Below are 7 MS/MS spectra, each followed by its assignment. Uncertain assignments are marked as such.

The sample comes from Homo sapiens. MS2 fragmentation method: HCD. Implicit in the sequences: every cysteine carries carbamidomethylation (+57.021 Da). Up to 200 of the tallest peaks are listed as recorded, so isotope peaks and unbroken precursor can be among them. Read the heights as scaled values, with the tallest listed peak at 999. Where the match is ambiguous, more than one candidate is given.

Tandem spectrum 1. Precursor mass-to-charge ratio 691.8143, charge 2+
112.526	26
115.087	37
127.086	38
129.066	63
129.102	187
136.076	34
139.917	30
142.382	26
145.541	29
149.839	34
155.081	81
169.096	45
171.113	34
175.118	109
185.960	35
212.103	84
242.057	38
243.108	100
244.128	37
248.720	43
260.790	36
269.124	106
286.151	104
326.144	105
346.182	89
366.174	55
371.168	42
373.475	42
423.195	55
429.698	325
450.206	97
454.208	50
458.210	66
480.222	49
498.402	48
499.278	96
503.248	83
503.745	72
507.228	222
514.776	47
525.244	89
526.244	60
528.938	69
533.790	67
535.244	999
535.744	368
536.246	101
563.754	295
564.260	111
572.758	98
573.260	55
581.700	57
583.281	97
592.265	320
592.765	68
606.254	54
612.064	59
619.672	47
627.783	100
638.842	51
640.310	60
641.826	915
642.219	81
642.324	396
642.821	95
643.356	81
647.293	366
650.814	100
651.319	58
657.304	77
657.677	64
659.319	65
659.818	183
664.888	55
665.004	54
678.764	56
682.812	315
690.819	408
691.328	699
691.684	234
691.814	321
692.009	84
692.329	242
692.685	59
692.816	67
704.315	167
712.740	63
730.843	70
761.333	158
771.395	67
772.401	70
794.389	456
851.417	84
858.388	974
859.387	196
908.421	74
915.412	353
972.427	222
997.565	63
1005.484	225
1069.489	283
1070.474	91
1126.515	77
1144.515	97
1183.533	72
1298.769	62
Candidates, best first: {"GAAGGPGGPGGPGM[Oxidation]GNR": "99%"}
Explained intensity: 56%
Residues whose order the peaks leave open: G1-A2, P12-M14, G15-N16
What each peak is: y1 +R = 175.118 | y3 +GN = 346.182 | y6 +PGM[Oxidation] = 647.293 | y7 +G = 704.315 | y8 +G = 761.333 | y9 +P = 858.388 | y9++ = 429.698 | y10 +G = 915.412 | y10++ = 458.210 | y11 +G = 972.427 | y12 +P = 1069.489 | y12++ = 535.244 | y13 +G = 1126.515 | y13++ = 563.754 | y14 +G = 1183.533 | y14++ = 592.265 | y15++ +A = 627.783 | b2 +GA = 129.066 | b8 = 525.244 | y9-CH4SO = 794.389 | y12-CH4SO = 1005.484 | y12-CH4SO++ = 503.248 | b7-H2O = 450.206 | b8-H2O = 507.228 | b16-CH4SO = 1144.515 | p-CH4SO++ = 659.818 | p-H2O++ = 682.812 | p++ = 691.814 | internal-GP-CO = 127.086 | internal-GP = 155.081 | internal-GGP = 212.103 | internal-GGPG = 269.124 | internal-PGGPG = 366.174 | internal-PGGPGG = 423.195 | y12-CH4SO++ M+1 = 503.745 | b8 M+1 = 526.244 | y12++ M+1 = 535.744 | y12++ M+2 = 536.246 | y13++ M+1 = 564.260 | y14++ M+1 = 592.765 | y9 M+1 = 859.387

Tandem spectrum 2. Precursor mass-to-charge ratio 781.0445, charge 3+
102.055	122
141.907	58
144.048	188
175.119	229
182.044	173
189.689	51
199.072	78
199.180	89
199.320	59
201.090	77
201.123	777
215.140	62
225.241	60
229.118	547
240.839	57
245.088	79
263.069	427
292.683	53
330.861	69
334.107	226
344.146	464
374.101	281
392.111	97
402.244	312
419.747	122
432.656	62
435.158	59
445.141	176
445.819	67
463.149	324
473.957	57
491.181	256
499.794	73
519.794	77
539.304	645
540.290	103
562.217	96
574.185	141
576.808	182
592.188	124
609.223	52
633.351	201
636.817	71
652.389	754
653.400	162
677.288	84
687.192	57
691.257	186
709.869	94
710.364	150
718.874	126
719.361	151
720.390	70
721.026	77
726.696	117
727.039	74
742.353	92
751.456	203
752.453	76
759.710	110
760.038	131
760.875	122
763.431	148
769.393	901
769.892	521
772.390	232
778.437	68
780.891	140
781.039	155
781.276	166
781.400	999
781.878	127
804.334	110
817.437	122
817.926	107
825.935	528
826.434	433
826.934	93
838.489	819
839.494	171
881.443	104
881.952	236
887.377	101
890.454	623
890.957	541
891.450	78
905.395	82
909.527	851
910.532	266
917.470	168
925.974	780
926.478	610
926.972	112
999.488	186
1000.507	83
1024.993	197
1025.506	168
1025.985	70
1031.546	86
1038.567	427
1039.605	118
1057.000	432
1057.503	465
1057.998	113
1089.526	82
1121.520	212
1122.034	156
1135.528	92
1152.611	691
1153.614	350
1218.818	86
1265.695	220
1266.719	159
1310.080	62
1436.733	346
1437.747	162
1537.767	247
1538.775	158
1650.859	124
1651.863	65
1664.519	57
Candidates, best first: {"LEDMAM[Oxidation]MTHLNEASVLHNLR": "35%", "LEDM[Oxidation]AMMTHLNEASVLHNLR": "30%", "LEDMAMM[Oxidation]THLNEASVLHNLR": "25%", "LDEMAMM[Oxidation]THLNEASVLHNLR": "5%"}
What each peak is for the first candidate: y1 +R = 175.119 | y3 +NL = 402.244 | y4 +H = 539.304 | y5 +L = 652.389 | y6 +V = 751.456 | y7 +S = 838.489 | y7++ = 419.747 | y8 +A = 909.527 | y9 +E = 1038.567 | y10 +N = 1152.611 | y10++ = 576.808 | y11 +L = 1265.695 | y11++ = 633.351 | y14++ +MTH = 817.926 | a2 = 215.140 | p-CH4SO+++ = 759.710 | p+++ = 781.039 | imm. E = 102.055 | y6 M+1 = 752.453 | p-CH4SO+++ M+1 = 760.038 | y7 M+1 = 839.494 | y8 M+1 = 910.532 | y10 M+1 = 1153.614

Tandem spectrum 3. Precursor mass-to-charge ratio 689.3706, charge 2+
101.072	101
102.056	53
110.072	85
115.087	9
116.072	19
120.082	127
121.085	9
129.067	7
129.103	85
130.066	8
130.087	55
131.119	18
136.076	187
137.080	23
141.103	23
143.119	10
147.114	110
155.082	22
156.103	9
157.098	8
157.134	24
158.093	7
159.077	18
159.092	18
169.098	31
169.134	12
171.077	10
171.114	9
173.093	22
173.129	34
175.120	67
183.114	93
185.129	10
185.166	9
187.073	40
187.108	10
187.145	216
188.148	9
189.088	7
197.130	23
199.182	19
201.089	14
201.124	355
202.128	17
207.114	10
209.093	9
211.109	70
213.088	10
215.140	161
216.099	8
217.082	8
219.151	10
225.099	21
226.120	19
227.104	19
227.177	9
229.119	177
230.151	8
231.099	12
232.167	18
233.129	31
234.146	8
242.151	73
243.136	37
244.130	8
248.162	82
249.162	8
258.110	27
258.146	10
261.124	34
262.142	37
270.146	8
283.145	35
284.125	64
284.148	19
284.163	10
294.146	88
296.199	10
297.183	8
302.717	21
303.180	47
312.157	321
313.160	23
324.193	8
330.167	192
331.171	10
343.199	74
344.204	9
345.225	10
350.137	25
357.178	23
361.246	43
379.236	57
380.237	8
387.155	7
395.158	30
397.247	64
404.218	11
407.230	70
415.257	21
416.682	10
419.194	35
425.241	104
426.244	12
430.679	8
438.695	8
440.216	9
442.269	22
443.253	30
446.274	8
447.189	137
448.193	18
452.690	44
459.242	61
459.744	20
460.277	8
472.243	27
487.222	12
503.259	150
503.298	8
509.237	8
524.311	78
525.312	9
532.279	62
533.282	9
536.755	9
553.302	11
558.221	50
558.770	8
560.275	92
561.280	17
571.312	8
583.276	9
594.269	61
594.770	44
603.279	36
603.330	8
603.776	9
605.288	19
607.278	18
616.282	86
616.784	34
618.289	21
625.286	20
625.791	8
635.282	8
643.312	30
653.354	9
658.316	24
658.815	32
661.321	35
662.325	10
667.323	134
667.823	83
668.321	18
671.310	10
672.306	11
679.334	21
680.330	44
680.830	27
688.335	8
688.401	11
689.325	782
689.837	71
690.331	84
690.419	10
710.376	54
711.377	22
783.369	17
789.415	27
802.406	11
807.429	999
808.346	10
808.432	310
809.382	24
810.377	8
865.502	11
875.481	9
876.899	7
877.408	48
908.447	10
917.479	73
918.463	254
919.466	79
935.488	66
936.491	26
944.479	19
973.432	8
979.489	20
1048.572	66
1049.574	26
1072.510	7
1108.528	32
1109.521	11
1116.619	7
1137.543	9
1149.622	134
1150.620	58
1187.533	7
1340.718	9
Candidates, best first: {"EVTLQPGEYITK": "99%"}
Explained intensity: 57%
Residues whose order the peaks leave open: E1-V2
What each peak is: y1 +K = 147.114 | y2 +T = 248.162 | y3 +I = 361.246 | y4 +Y = 524.311 | y5 +E = 653.354 | y6 +G = 710.376 | y7 +P = 807.429 | y7++ = 404.218 | y8 +Q = 935.488 | y9 +L = 1048.572 | y10 +T = 1149.622 | b2 +EV = 229.119 | b3 +T = 330.167 | b4 +L = 443.253 | b5 +Q = 571.312 | y1-H2O = 129.103 | y1-NH3 = 130.087 | y2-H2O = 230.151 | y7-H2O = 789.415 | y8-H2O = 917.479 | y8-NH3 = 918.463 | y8-H2O++ = 459.242 | b2-H2O = 211.109 | b3-H2O = 312.157 | b4-H2O = 425.241 | b5-H2O = 553.302 | a1 = 102.056 | a2 = 201.124 | a4 = 415.257 | internal-PG = 155.082 | internal-GE-CO = 159.077 | internal-GE = 187.073 | internal-TL-CO = 187.145 | internal-TL-H2O = 197.130 | internal-TL = 215.140 | internal-QP = 226.120 | internal-LQ = 242.151 | internal-PGE = 284.125 | internal-TLQ = 343.199 | internal-GEY = 350.137 | internal-VTLQ = 442.269 | internal-PGEY = 447.189 | internal-PGEYI = 560.275 | internal-PGEYIT = 661.321 | imm. Q = 101.072 | imm. Y = 136.076 | imm. Y M+1 = 137.080 | internal-TL-CO M+1 = 188.148 | a2 M+1 = 202.128 | b3-H2O M+1 = 313.160 | b3 M+1 = 331.171 | internal-TLQ M+1 = 344.204 | b4-H2O M+1 = 426.244 | internal-PGEY M+1 = 448.193 | y8-H2O++ M+1 = 459.744 | y4 M+1 = 525.312 | internal-PGEYI M+1 = 561.280 | internal-PGEYIT M+1 = 662.325 | y6 M+1 = 711.377 | y7 M+1 = 808.432 | y8-NH3 M+1 = 919.466 | y8 M+1 = 936.491 | y9 M+1 = 1049.574 | y10 M+1 = 1150.620

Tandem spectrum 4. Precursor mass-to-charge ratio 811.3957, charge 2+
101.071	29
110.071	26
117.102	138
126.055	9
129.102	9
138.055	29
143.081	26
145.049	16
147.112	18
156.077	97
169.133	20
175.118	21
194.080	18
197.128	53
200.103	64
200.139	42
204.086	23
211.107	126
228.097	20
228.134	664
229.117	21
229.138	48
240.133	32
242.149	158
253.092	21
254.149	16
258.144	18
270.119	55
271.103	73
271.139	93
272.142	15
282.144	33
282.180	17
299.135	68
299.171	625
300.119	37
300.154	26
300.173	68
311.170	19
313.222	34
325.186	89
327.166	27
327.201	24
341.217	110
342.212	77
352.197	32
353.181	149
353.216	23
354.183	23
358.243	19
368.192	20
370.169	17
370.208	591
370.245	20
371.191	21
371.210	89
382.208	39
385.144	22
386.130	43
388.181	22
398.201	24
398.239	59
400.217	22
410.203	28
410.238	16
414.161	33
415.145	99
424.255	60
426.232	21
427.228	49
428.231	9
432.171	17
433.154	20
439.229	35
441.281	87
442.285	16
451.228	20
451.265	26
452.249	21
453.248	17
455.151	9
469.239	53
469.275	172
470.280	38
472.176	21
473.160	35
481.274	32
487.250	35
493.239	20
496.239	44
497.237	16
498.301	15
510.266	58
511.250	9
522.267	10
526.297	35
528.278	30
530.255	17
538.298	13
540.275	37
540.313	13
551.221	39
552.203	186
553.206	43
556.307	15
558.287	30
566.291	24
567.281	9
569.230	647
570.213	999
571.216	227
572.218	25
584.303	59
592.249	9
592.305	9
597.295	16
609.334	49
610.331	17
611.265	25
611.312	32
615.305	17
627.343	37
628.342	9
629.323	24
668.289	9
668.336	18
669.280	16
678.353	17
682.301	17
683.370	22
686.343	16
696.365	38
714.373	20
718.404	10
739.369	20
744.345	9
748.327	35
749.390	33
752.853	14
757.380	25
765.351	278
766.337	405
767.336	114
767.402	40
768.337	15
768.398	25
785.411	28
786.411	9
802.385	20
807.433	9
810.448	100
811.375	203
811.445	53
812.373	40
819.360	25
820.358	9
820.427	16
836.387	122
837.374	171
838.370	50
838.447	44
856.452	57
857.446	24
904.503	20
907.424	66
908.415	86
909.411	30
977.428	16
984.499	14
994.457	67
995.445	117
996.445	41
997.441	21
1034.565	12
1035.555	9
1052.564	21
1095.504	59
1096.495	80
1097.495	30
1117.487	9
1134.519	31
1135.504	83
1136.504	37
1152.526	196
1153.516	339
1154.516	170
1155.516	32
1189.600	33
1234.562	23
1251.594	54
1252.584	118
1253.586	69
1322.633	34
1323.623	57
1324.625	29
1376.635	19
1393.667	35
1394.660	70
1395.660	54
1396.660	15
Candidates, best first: {"VQAAVGTSAAPVPSDN[Deamidated]H": "95%", "VQAAVGTSAAPVPSDNH selected as M+1": "5%"}
Explained intensity: 65%
Residues whose order the peaks leave open: V1-Q2
What each peak is for the first candidate: y1 +H = 156.077 | y2 +N[Deamidated] = 271.103 | y3 +D = 386.130 | y4 +S = 473.160 | y5 +P = 570.213 | y6 +V = 669.280 | y7 +P = 766.337 | y8 +A = 837.374 | y9 +A = 908.415 | y10 +S = 995.445 | y11 +T = 1096.495 | y12 +G = 1153.516 | y13 +V = 1252.584 | y14 +A = 1323.623 | y15 +A = 1394.660 | b2 +VQ = 228.134 | b3 +A = 299.171 | b4 +A = 370.208 | b5 +V = 469.275 | b6 +G = 526.297 | b7 +T = 627.343 | b8 +S = 714.373 | b9 +A = 785.411 | b10 +A = 856.452 | b12 +PV = 1052.564 | y2-H2O = 253.092 | y4-H2O = 455.151 | y5-H2O = 552.203 | y7-H2O = 748.327 | y8-H2O = 819.360 | y10-H2O = 977.428 | y12-H2O = 1135.504 | y13-H2O = 1234.562 | y15-H2O = 1376.635 | y16-H2O++ = 752.853 | b2-NH3 = 211.107 | b3-NH3 = 282.144 | b4-H2O = 352.197 | b4-NH3 = 353.181 | b5-H2O = 451.265 | b5-NH3 = 452.249 | b7-H2O = 609.334 | b8-H2O = 696.365 | b9-H2O = 767.402 | b10-H2O = 838.447 | b12-H2O = 1034.565 | b12-NH3 = 1035.555 | a2 = 200.139 | a4 = 342.212 | a5 = 441.281 | a6 = 498.301 | p-H2O++ = 802.385 | internal-AA = 143.081 | internal-PV-CO = 169.133 | internal-PV = 197.128 | internal-QA = 200.103 | internal-AAP = 240.133 | internal-AAV = 242.149 | internal-VGT = 258.144 | internal-QAA = 271.139 | internal-PSD = 300.119 | internal-SAAP = 327.166 | internal-PSDN[Deamidated] = 415.145 | internal-PVPSD = 496.239 | internal-PVPSDN[Deamidated] = 611.265 | imm. Q = 101.071 | imm. H = 110.071 | b2 M+1 = 229.138 | internal-QAA M+1 = 272.142 | b3 M+1 = 300.173 | b4-NH3 M+1 = 354.183 | b4 M+1 = 371.210 | a5 M+1 = 442.285 | b5 M+1 = 470.280 | y5-H2O M+1 = 553.206 | y5 M+1 = 571.216 | y5 M+2 = 572.218 | b7 M+1 = 628.342 | y7 M+1 = 767.336 | y7 M+2 = 768.337 | b9 M+1 = 786.411 | y8-H2O M+1 = 820.358 | y9 M+1 = 909.411 | y10 M+1 = 996.445 | y10 M+2 = 997.441 | y11 M+1 = 1097.495 | y12-H2O M+1 = 1136.504 | y12 M+1 = 1154.516 | y12 M+2 = 1155.516 | y13 M+1 = 1253.586 | y14 M+1 = 1324.625 | y15 M+1 = 1395.660 | y15 M+2 = 1396.660

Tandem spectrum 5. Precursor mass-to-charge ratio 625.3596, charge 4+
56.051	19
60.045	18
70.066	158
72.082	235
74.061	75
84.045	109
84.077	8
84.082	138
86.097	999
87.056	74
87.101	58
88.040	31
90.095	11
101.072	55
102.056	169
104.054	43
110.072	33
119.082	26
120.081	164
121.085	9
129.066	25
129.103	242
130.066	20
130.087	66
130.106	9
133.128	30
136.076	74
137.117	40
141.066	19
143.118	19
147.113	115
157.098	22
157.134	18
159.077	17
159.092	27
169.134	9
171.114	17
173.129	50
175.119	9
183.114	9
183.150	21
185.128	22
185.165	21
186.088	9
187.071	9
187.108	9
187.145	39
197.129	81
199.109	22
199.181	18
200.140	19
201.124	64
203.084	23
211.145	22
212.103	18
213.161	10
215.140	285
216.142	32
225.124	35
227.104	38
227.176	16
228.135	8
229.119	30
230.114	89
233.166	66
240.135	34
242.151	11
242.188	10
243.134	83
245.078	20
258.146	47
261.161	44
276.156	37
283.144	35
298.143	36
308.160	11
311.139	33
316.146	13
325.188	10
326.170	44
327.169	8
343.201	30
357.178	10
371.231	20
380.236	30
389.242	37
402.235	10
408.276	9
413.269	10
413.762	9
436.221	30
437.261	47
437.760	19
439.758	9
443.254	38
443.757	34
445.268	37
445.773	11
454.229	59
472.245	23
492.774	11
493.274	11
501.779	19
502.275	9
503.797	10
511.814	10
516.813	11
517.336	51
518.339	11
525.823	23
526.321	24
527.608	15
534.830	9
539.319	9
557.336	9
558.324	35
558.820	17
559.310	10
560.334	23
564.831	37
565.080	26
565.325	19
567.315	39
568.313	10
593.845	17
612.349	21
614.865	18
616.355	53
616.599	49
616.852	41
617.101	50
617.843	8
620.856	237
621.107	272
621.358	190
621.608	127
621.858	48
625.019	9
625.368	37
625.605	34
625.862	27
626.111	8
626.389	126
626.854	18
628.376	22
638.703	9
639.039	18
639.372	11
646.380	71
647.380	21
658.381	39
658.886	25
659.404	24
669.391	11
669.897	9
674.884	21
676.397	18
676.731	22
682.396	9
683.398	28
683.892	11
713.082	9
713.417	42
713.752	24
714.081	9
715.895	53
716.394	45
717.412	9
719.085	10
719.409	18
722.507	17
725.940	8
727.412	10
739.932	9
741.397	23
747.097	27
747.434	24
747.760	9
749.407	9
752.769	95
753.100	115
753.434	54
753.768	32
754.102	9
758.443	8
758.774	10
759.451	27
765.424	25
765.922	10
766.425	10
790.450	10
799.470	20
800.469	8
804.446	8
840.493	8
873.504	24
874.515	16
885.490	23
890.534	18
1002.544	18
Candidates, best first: {"ELTQIKQKVDSLLENLEKIEK": "99%"}
Explained intensity: 68%
Residues whose order the peaks leave open: Q7-K8
What each peak is: y1 +K = 147.113 | y1++ = 74.061 | y2 +E = 276.156 | y3 +I = 389.242 | y4 +K = 517.336 | y5 +E = 646.380 | y6 +L = 759.451 | y6++ = 380.236 | y7 +N = 873.504 | y7++ = 437.261 | y8 +E = 1002.544 | y8++ = 501.779 | y9++ +L = 558.324 | y10++ +L = 614.865 | y11++ +S = 658.381 | y12++ +D = 715.895 | y13++ +V = 765.424 | y16+++ +KQK = 638.703 | y17+++ +I = 676.397 | y18+++ +Q = 719.085 | y19+++ +T = 752.769 | y19++++ = 564.831 | y20+++ +L = 790.450 | b2 +EL = 243.134 | b4 +TQ = 472.245 | b6 +IK = 713.417 | b9++ +QKV = 534.830 | y1-H2O = 129.103 | y1-NH3 = 130.087 | y2-H2O = 258.146 | y2-NH3++ = 130.066 | y3-H2O = 371.231 | y5-H2O = 628.376 | y8-H2O++ = 492.774 | y8-NH3++ = 493.274 | b2-H2O = 225.124 | b3-H2O = 326.170 | b4-H2O = 454.229 | b5-H2O = 567.315 | b9-H2O++ = 525.823 | b9-NH3++ = 526.321 | b12-H2O++ = 683.398 | b13-H2O++ = 739.932 | b14-H2O++ = 804.446 | a1 = 102.056 | a2 = 215.140 | p-H2O++++ = 620.856 | p-NH3++++ = 621.107 | internal-SL-CO = 173.129 | internal-SL-H2O = 183.114 | internal-LL-CO = 199.181 | internal-NL-CO = 200.140 | internal-SL = 201.124 | internal-TQ-H2O = 212.103 | internal-LL = 227.176 | internal-NL = 228.135 | internal-TQ = 230.114 | internal-QI = 242.151 | internal-IK = 242.188 | internal-LTQ-H2O = 325.188 | internal-LTQ = 343.201 | internal-LEN = 357.178 | internal-SLLE = 443.254 | imm. S = 60.045 | imm. V = 72.082 | imm. E-H2O = 84.045 | imm. K-NH3 = 84.082 | imm. L/I = 86.097 | imm. N = 87.056 | imm. D = 88.040 | imm. Q = 101.072 | imm. L/I M+1 = 87.101 | y1-H2O M+1 = 130.106 | a2 M+1 = 216.142 | y7++ M+1 = 437.760 | y4 M+1 = 518.339 | y19++++ M+1 = 565.080 | b5-H2O M+1 = 568.313 | p-NH3++++ M+1 = 621.358 | p-NH3++++ M+2 = 621.608 | p-NH3++++ M+3 = 621.858 | y16+++ M+1 = 639.039 | y16+++ M+2 = 639.372 | y5 M+1 = 647.380 | y11++ M+1 = 658.886 | y17+++ M+1 = 676.731 | y12++ M+1 = 716.394 | y19+++ M+1 = 753.100 | y19+++ M+2 = 753.434 | y19+++ M+3 = 753.768 | y13++ M+1 = 765.922 | y13++ M+2 = 766.425 | y7 M+1 = 874.515

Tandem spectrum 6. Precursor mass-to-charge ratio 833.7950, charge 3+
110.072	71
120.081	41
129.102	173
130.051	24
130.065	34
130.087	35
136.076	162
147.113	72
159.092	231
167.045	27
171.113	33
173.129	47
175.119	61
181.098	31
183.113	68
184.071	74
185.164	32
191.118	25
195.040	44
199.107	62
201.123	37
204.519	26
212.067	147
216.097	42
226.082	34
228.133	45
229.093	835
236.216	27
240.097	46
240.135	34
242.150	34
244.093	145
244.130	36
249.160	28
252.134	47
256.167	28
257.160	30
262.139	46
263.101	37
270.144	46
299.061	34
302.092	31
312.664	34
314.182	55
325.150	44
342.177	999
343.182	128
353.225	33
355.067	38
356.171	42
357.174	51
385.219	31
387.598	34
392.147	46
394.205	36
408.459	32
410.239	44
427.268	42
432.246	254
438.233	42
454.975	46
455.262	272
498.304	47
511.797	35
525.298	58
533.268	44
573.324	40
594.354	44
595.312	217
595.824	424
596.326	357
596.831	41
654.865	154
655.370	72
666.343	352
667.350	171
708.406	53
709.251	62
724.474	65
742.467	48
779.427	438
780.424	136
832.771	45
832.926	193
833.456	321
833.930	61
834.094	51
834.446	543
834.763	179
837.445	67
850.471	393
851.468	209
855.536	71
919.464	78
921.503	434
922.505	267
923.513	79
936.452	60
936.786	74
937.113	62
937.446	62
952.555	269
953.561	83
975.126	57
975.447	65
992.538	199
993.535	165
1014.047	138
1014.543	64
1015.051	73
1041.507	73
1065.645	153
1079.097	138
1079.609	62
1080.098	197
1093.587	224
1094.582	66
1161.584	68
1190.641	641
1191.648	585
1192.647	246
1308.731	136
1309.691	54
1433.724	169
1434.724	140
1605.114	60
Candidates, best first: {"ISGLN[Deamidated]VLRVINEPTAAALAYGLDK": "50%", "ISGLNVLRVINEPTAAALAYGLDK selected as M+1": "25%", "ISGLNVLRVIN[Deamidated]EPTAAALAYGLDK": "10%"}
What each peak is for the first candidate: y1 +K = 147.113 | y2 +D = 262.139 | y4 +GL = 432.246 | y5 +Y = 595.312 | y6 +A = 666.343 | y7 +L = 779.427 | y8 +A = 850.471 | y9 +A = 921.503 | y10 +A = 992.538 | y11 +T = 1093.587 | y12 +P = 1190.641 | y12++ = 595.824 | y14 +NE = 1433.724 | b2 +IS = 201.123 | y1-H2O = 129.102 | y1-NH3 = 130.087 | y2-H2O = 244.130 | b2-H2O = 183.113 | b3-H2O = 240.135 | a2 = 173.129 | internal-PTA-H2O = 252.134 | internal-AAL = 256.167 | internal-PTA = 270.144 | internal-INE = 357.174 | internal-PTAAAL = 525.298 | imm. Y = 136.076 | y12++ M+1 = 596.326 | y12++ M+2 = 596.831 | y6 M+1 = 667.350 | y7 M+1 = 780.424 | y8 M+1 = 851.468 | y9 M+1 = 922.505 | y9 M+2 = 923.513 | y10 M+1 = 993.535 | y11 M+1 = 1094.582 | y12 M+1 = 1191.648 | y12 M+2 = 1192.647 | y14 M+1 = 1434.724

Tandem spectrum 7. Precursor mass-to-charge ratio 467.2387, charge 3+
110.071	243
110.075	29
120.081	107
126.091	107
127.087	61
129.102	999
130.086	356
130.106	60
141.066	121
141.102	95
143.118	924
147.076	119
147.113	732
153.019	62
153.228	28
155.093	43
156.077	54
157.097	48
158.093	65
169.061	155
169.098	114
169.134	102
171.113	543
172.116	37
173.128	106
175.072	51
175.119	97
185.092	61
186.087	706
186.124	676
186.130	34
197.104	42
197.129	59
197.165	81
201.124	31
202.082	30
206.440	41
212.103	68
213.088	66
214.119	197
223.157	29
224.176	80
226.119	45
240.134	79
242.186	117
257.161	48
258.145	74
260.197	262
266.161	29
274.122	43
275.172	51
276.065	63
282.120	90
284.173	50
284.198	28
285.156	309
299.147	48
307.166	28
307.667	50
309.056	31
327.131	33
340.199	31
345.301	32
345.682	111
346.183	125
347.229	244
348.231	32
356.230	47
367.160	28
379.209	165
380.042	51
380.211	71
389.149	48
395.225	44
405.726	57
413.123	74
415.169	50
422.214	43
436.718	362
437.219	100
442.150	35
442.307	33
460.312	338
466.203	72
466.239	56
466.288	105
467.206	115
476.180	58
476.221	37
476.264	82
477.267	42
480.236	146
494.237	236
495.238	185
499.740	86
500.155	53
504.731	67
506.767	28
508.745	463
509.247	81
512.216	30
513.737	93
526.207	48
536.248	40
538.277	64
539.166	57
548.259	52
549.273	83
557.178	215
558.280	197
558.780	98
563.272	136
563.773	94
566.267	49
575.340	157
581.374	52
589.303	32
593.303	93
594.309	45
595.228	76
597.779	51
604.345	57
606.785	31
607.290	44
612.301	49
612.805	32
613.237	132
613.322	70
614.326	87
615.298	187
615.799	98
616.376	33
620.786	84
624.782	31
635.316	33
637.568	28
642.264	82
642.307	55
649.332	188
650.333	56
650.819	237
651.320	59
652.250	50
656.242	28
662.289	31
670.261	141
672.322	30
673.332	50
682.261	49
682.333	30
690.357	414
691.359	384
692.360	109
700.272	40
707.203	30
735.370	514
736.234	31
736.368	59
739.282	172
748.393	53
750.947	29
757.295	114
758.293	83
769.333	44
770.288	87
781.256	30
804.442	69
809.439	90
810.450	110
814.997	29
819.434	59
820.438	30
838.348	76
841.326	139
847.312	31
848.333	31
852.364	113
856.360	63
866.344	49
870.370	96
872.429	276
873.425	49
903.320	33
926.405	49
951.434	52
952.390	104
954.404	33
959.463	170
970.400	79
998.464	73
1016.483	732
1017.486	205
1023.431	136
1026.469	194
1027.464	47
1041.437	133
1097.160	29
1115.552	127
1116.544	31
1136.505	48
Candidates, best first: {"VANVGSHCDLSLK": "99%"}
Explained intensity: 54%
Residues whose order the peaks leave open: none
What each peak is: y1 +K = 147.113 | y2 +L = 260.197 | y3 +S = 347.229 | y4 +L = 460.312 | y5 +D = 575.340 | y6 +C = 735.370 | y7 +H = 872.429 | y7++ = 436.718 | y8 +S = 959.463 | y8++ = 480.236 | y9 +G = 1016.483 | y9++ = 508.745 | y10 +V = 1115.552 | y10++ = 558.280 | y11++ +N = 615.298 | y12++ +A = 650.819 | b2 +VA = 171.113 | b3 +N = 285.156 | y1-H2O = 129.102 | y1-NH3 = 130.086 | y2-H2O = 242.186 | y4-H2O = 442.307 | y9-H2O = 998.464 | y9-H2O++ = 499.740 | y10-H2O++ = 549.273 | y11-NH3++ = 606.785 | y12-NH3++ = 642.307 | a2 = 143.118 | a3 = 257.161 | internal-VG = 157.097 | internal-AN-CO = 158.093 | internal-LS-CO = 173.128 | internal-AN = 186.087 | internal-NV-CO = 186.124 | internal-LS = 201.124 | internal-NV = 214.119 | internal-CD = 276.065 | internal-GSH = 282.120 | internal-CDL = 389.149 | internal-HCD = 413.123 | internal-GSHC = 442.150 | internal-CDLS = 476.180 | internal-SHCD = 500.155 | internal-HCDL = 526.207 | imm. H = 110.071 | y1-H2O M+1 = 130.106 | b2 M+1 = 172.116 | y3 M+1 = 348.231 | y7++ M+1 = 437.219 | y9++ M+1 = 509.247 | y10++ M+1 = 558.780 | y11-NH3++ M+1 = 607.290 | y11++ M+1 = 615.799 | y12++ M+1 = 651.320 | y6 M+1 = 736.368 | y7 M+1 = 873.425 | y9 M+1 = 1017.486